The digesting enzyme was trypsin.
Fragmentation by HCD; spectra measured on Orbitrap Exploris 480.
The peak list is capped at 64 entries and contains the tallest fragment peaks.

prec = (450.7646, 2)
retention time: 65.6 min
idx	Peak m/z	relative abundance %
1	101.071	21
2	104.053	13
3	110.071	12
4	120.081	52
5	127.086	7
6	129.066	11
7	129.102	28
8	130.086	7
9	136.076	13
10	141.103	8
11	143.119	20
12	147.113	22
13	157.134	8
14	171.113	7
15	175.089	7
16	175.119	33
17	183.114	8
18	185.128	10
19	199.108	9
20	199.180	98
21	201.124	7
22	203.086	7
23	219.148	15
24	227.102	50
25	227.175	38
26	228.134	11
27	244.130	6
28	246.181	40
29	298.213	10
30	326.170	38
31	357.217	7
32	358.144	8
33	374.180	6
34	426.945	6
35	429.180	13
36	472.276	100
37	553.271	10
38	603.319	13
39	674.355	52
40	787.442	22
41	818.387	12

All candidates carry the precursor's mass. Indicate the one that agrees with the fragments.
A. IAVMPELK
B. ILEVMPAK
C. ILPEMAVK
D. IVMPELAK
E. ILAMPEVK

Which one? E, ILAMPEVK.

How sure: high, 99%
Fragment annotation: 104.05: imm. M, 129.10: y1-H2O, 130.09: y1-NH3, 147.11: y1, 157.13: internal-LA-CO, 175.09: internal-AM-CO, 185.13: internal-LA, 199.11: internal-PE-CO, 199.18: a2, 203.09: internal-AM, 227.10: internal-PE, 227.18: b2, 246.18: y2, 298.21: b3, 326.17: internal-PEV, 357.22: y3-H2O, 358.14: internal-MPE, 429.18: internal-AMPE, 472.28: y4, 603.32: y5, 674.36: y6, 787.44: y7